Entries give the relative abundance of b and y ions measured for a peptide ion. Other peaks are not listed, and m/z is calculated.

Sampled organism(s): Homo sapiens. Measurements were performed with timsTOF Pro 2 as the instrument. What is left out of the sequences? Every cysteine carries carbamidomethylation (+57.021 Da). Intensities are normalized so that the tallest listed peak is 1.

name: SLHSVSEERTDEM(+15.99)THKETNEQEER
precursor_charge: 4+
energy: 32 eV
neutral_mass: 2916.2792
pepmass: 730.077
338.182|1.000 b3
433.204|0.717 y3
804.348|0.413 y6
905.396|0.554 y7
1034.438|0.424 y8
1162.533|0.201 y9
//

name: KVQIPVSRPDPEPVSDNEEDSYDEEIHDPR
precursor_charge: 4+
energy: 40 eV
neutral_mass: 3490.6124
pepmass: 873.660
272.172|1.000 y2
356.229|0.704 b3
383.696|0.099 y6(2+)
387.199|0.578 y3
469.313|0.441 b4
505.731|0.887 y8(2+)
524.258|0.507 y4
560.827|0.920 b10(2+)
673.875|0.498 b12(2+)
752.813|0.629 y12(2+)
766.384|0.385 y6
817.334|0.620 y13(2+)
872.965|0.723 b16(2+)
929.987|0.530 b17(2+)
1010.454|0.573 y8
1120.647|0.507 b10
1173.517|0.282 y9
1186.494|0.535 y20(2+)
1375.576|0.549 y11
//

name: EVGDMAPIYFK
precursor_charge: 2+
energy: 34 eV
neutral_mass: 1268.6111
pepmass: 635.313
286.140|0.373 b3
294.181|0.289 y2
401.167|0.687 b4
457.245|0.567 y3
532.207|0.475 b5
570.329|0.669 y4
603.244|0.479 b6
667.381|1.000 y5
738.419|0.401 y6
813.381|0.180 b8
869.459|0.356 y7
984.486|0.345 y8
1041.507|0.514 y9
1140.576|0.257 y10
//